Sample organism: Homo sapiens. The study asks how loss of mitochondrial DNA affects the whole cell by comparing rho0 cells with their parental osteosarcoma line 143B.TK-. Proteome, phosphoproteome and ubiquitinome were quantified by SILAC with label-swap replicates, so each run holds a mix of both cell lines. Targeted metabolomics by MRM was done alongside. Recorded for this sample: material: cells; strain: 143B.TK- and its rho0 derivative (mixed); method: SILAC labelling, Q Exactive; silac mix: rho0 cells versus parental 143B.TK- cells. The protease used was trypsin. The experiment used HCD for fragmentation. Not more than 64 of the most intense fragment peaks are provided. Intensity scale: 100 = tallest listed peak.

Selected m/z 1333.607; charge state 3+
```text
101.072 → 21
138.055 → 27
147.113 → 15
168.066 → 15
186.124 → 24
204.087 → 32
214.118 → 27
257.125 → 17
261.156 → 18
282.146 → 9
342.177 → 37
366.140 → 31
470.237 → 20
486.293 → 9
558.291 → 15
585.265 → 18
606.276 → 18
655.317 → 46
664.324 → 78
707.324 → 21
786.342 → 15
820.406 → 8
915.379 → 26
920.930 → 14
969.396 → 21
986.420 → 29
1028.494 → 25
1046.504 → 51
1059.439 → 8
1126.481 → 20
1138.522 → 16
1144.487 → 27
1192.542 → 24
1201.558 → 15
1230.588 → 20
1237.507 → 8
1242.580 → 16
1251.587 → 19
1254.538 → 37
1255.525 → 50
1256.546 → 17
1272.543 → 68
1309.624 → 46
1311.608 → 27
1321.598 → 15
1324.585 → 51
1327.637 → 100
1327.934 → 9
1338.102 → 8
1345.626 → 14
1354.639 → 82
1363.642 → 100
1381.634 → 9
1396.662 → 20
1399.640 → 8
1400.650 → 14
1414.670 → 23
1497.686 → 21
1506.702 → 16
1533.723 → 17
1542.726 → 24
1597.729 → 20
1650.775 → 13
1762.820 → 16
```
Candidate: NVQQDNSEAGTQPQVQTDAQQTSQSPPSPELTSEENK via the M+1 peak (probable, 85%)
PTMs: none | Calculated mass: 3996.8057 Da | Share of listed intensity explained: 76% | From protein: Heat shock protein 105 kDa (HSPH1, Q92598) | Precursor neutral mass: 3997.799 Da (M+1 peak) | Stretches of unproven order: N1-V2, N6-S7, G10-T11, P13-V15, Q16-S23, P27-S28, P29-E30, S33-E35
Explained peaks:
101.072	Q immonium
147.113	y1+
186.124	a2+
214.118	b2+
257.125	QQ internal
261.156	y2+
282.146	SPP internal
342.177	b3+
470.237	b4+
585.265	b5+
606.276	y5+
655.317	y12-H2O++
664.324	y12++
707.324	y6+
786.342	b7+
820.406	y7+
915.379	b8+
920.930	y17-H2O++
969.396	b9-NH3+
986.420	b9+
1028.494	y9-H2O+
1046.504	y9+
1126.481	b11-H2O+
1144.487	b11+
1192.542	y22-H2O++
1201.558	y22++
1230.588	y11+
1242.580	y23-NH3++
1254.538	b12-H2O+
1255.525	b12-NH3+
1272.543	b12+
1309.624	y12-H2O+
1327.637	y12+
1354.639	y25-H2O++
1363.642	y25++
1396.662	y13-H2O+
1414.670	y13+
1506.702	y28++
1533.723	y29-NH3++
1542.726	y14+
1597.729	y30-H2O++